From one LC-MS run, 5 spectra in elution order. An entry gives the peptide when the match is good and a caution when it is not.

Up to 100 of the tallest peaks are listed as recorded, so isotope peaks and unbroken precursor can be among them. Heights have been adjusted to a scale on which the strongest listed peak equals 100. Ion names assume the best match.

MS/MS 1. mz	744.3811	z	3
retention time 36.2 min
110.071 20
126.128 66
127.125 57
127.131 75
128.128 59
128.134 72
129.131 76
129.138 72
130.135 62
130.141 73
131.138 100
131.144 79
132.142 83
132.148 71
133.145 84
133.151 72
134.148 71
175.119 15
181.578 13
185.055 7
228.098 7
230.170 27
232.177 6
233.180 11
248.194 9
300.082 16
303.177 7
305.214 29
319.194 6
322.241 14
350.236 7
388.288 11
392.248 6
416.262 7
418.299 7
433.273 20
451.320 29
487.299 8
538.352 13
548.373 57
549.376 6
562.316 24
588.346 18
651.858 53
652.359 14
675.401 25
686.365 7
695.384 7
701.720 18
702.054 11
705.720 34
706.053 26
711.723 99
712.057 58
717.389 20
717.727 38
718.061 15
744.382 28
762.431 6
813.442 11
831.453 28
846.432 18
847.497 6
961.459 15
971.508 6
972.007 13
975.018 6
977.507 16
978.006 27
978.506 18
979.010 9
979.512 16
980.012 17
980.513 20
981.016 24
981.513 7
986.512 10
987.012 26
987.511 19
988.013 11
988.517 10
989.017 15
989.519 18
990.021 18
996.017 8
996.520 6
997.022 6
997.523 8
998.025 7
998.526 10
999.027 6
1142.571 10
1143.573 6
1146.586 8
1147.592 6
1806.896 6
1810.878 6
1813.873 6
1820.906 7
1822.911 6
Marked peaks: 126.128 is reporter; 127.125 is reporter; 127.131 is reporter; 128.128 is reporter; 128.134 is reporter; 129.131 is reporter; 129.138 is reporter; 130.135 is reporter; 130.141 is reporter; 131.138 is reporter; 131.144 is reporter; 132.142 is reporter; 132.148 is reporter; 133.145 is reporter; 133.151 is reporter; 134.148 is reporter; 305.214 is whole tag; 433.273 is b1; 451.320 is y1; 548.373 is y2; 549.376 is y2 iso1; 562.316 is b2; 651.858 is y9²⁺; 652.359 is y9²⁺ iso1; 675.401 is b3; 686.365 is y10-H3PO4²⁺; 711.723 is prec-H3PO4³⁺; 712.057 is prec-H3PO4³⁺ iso1; 744.382 is prec³⁺; 762.431 is b4; 831.453 is b5-H3PO4; 847.497 is y5
Best hit: [TMTpro]-QEISS[Phospho]PSRDNGQPK[TMTpro] [0.99]
Calculated monoisotopic mass: 2230.1240 Da | Precursor mass error: -1.1 ppm | Protein: Methylcytosine dioxygenase TET2 (Tet2, Q4JK59) | Species: Mus musculus | Order not shown by the fragments: P6-D9, N10-Q12

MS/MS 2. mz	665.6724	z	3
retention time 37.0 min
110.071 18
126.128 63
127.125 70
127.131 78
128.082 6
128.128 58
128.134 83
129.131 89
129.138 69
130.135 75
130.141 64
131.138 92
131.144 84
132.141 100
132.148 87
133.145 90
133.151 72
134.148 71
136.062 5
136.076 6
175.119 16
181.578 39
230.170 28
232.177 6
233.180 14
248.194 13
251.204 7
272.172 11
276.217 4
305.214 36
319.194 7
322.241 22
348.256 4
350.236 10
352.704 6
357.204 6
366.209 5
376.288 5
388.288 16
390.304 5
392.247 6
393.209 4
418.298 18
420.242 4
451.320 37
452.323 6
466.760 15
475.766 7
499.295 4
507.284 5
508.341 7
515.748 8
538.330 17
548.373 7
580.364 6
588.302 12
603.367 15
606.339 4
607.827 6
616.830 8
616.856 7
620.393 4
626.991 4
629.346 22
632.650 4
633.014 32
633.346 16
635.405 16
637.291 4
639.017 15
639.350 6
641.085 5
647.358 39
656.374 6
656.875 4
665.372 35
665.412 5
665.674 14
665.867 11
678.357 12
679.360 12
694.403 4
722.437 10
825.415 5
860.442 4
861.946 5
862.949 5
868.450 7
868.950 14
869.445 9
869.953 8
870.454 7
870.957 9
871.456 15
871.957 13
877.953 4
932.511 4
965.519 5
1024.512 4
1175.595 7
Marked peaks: 126.128 is reporter; 127.125 is reporter; 127.131 is reporter; 128.128 is reporter; 128.134 is reporter; 129.131 is reporter; 129.138 is reporter; 130.135 is reporter; 130.141 is reporter; 131.138 is reporter; 131.144 is reporter; 132.141 is reporter; 132.148 is reporter; 133.145 is reporter; 133.151 is reporter; 134.148 is reporter; 305.214 is whole tag; 352.704 is b4-H3PO4²⁺; 392.247 is b1; 451.320 is y1; 452.323 is y1 iso1; 466.760 is b6-H3PO4²⁺; 515.748 is b6²⁺; 588.302 is b8-H3PO4²⁺; 633.014 is prec-H3PO4³⁺; 633.346 is prec-H3PO4³⁺ iso1; 635.405 is y3; 637.291 is b8²⁺; 665.674 is prec³⁺; 722.437 is y4; 932.511 is b6-H3PO4; 965.519 is y6; 1175.595 is b8-H3PO4
Best hit: [TMTpro]-SS[Phospho]RSLDQDSPSK[TMTpro] [0.55]; [TMTpro]-SSRS[Phospho]LDQDSPSK[TMTpro] [0.40]
Protein: Bridge-like lipid transfer protein family member 1 (Bltp1, A2AAE1) | Species: Mus musculus

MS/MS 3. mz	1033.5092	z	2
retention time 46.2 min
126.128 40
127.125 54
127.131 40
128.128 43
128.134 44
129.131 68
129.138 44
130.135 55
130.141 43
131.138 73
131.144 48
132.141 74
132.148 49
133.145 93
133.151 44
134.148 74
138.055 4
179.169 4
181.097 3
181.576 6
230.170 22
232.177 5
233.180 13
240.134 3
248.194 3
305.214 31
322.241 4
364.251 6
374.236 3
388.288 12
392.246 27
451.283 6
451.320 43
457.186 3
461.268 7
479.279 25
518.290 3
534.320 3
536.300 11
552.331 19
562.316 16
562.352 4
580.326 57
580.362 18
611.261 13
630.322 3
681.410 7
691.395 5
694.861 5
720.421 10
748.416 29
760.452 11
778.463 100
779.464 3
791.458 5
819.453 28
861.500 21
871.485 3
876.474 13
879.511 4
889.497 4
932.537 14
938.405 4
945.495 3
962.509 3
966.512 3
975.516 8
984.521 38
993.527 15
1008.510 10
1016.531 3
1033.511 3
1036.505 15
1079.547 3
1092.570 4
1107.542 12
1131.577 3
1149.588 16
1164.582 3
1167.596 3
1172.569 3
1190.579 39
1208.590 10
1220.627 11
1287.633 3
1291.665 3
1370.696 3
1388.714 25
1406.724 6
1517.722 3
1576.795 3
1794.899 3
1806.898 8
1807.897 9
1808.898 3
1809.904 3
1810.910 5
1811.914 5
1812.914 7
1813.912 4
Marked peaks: 126.128 is reporter; 127.125 is reporter; 127.131 is reporter; 128.128 is reporter; 128.134 is reporter; 129.131 is reporter; 129.138 is reporter; 130.135 is reporter; 130.141 is reporter; 131.138 is reporter; 131.144 is reporter; 132.141 is reporter; 132.148 is reporter; 133.145 is reporter; 133.151 is reporter; 134.148 is reporter; 240.134 is internal PAA; 305.214 is whole tag; 364.251 is a1; 392.246 is b1; 451.283 is a2; 451.320 is y1; 457.186 is internal PAAGC[Carbamidomethyl]; 461.268 is b2-H2O; 479.279 is b2; 552.331 is a3; 562.316 is b3-H2O; 562.352 is y2-H2O; 580.326 is b3; 580.362 is y2; 681.410 is y3; 694.861 is y11-H3PO4²⁺; 720.421 is a5; 748.416 is b5; 760.452 is y4-H2O; 778.463 is y4; 779.464 is y4 iso1; 791.458 is a6; 819.453 is b6; 861.500 is y5-H3PO4; 876.474 is b7; 932.537 is y6-H3PO4; 984.521 is prec-H3PO4²⁺; 1008.510 is a8; 1033.511 is prec²⁺; 1036.505 is b8; 1079.547 is a9; 1092.570 is y7-H3PO4; 1107.542 is b9; 1149.588 is y8-H3PO4; 1190.579 is b10-H3PO4; 1220.627 is y9-H3PO4; 1287.633 is b11-H3PO4; 1291.665 is y10-H3PO4; 1388.714 is y11-H3PO4; 1517.722 is b13-H3PO4; 1576.795 is y13-H3PO4
Best hit: [TMTpro]-SSTPAAGC[Carbamidomethyl]AT[Phospho]PTEK[TMTpro] [0.99]
Calculated monoisotopic mass: 2065.0048 Da | Precursor mass error: -0.5 ppm | Protein: Glucocorticoid receptor (Nr3c1, P06537) | Species: Mus musculus | Order not shown by the fragments: P4-A5

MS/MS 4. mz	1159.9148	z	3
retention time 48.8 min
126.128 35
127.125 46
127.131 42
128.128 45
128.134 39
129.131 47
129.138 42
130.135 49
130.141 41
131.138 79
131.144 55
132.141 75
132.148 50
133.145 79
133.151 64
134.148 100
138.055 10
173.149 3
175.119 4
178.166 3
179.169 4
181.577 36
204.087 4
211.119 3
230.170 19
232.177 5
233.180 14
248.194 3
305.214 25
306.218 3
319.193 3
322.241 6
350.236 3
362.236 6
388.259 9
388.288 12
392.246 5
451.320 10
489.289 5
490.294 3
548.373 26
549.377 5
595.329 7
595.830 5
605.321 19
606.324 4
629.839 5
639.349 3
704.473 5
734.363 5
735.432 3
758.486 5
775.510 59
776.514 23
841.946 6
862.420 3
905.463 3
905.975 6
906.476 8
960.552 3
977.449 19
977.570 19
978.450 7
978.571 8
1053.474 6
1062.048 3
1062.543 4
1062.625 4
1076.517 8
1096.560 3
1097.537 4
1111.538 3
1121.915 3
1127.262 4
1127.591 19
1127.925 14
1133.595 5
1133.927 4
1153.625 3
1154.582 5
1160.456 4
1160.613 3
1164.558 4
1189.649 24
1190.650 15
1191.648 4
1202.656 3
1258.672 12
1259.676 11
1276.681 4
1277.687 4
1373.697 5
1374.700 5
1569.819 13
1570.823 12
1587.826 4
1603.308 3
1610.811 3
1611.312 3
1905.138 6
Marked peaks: 126.128 is reporter; 127.125 is reporter; 127.131 is reporter; 128.128 is reporter; 128.134 is reporter; 129.131 is reporter; 129.138 is reporter; 130.135 is reporter; 130.141 is reporter; 131.138 is reporter; 131.144 is reporter; 132.141 is reporter; 132.148 is reporter; 133.145 is reporter; 133.151 is reporter; 134.148 is reporter; 305.214 is whole tag; 306.218 is whole tag iso1; 362.236 is b1; 388.259 is y4²⁺; 451.320 is y1; 489.289 is y6²⁺; 548.373 is y2; 549.377 is y2 iso1; 595.329 is y8²⁺; 595.830 is y8²⁺ iso1; 605.321 is b3; 606.324 is b3 iso1; 629.839 is y9-H3PO4²⁺; 704.473 is y3; 734.363 is b4; 735.432 is internal SSK[TMTpro]Q; 758.486 is y4-NH3; 775.510 is y4; 776.514 is y4 iso1; 841.946 is b10²⁺; 862.420 is b5; 905.975 is b11²⁺; 906.476 is b11²⁺ iso1; 960.552 is y6-NH3; 977.449 is b6; 977.570 is y6; 978.450 is b6 iso1; 978.571 is y6 iso1; 1076.517 is b7; 1127.262 is prec-H3PO4³⁺; 1189.649 is y8; 1190.650 is y8 iso1; 1191.648 is y8 iso2; 1258.672 is y9-H3PO4; 1259.676 is y9-H3PO4 iso1; 1373.697 is y10-H3PO4; 1374.700 is y10-H3PO4 iso1; 1569.819 is y12-H3PO4; 1570.823 is y12-H3PO4 iso1
Best hit: [TMTpro]-GQDEQDVSSK[TMTpro]QPVDS[Phospho]PDSDARPK[TMTpro] [0.99]
Calculated monoisotopic mass: 3476.7242 Da | Precursor mass error: -0.5 ppm | Protein: Ras-related protein Rab-44 (Rab44, Q8CB87) | Species: Mus musculus | Order not shown by the fragments: Q2-D3, S8-K10, P12-S15, P16-D17, S18-D19

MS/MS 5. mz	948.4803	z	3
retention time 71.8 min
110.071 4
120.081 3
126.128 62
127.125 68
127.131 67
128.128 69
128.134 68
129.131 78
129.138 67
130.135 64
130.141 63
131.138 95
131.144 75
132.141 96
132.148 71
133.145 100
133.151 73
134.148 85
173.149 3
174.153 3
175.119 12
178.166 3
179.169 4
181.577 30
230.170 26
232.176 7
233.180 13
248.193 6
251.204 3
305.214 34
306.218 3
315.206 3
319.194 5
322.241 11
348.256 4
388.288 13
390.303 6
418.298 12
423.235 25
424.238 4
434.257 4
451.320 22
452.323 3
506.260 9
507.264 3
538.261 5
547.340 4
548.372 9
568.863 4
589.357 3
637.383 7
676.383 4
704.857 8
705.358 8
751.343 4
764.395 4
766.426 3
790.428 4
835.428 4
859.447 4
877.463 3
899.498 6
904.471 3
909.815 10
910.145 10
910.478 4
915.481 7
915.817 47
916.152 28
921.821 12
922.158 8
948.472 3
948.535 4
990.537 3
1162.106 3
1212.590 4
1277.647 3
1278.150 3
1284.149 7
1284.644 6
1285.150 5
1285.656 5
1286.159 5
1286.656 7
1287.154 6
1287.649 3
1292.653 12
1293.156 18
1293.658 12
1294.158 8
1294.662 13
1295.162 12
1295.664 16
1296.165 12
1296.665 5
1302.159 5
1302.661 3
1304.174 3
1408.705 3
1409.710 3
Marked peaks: 126.128 is reporter; 127.125 is reporter; 127.131 is reporter; 128.128 is reporter; 128.134 is reporter; 129.131 is reporter; 129.138 is reporter; 130.135 is reporter; 130.141 is reporter; 131.138 is reporter; 131.144 is reporter; 132.141 is reporter; 132.148 is reporter; 133.145 is reporter; 133.151 is reporter; 134.148 is reporter; 305.214 is whole tag; 306.218 is whole tag iso1; 319.194 is y3²⁺; 390.303 is a1; 418.298 is b1; 451.320 is y1; 452.323 is y1 iso1; 547.340 is b2; 637.383 is y3; 676.383 is b3; 766.426 is y4; 790.428 is b4; 859.447 is b5-H2O; 877.463 is b5; 915.817 is prec-H3PO4³⁺; 916.152 is prec-H3PO4³⁺ iso1; 990.537 is b6
Best hit: [TMTpro]-IEENSLK[TMTpro]EEES[Phospho]TEGEK[TMTpro] [0.90]
Calculated monoisotopic mass: 2842.4307 Da | Precursor mass error: -4.1 ppm | Protein: Chromodomain-helicase-DNA-binding protein 4 (Chd4, Q6PDQ2) | Species: Mus musculus | Order not shown by the fragments: K7-T12, G14-E15

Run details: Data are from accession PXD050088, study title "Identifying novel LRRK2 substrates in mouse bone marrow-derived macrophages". Sample species: Mus musculus. Experimental condition: material: bone marrow-derived macrophages. Digestion was done with trypsin. MS2 spectra: HCD, acquired on Orbitrap Eclipse.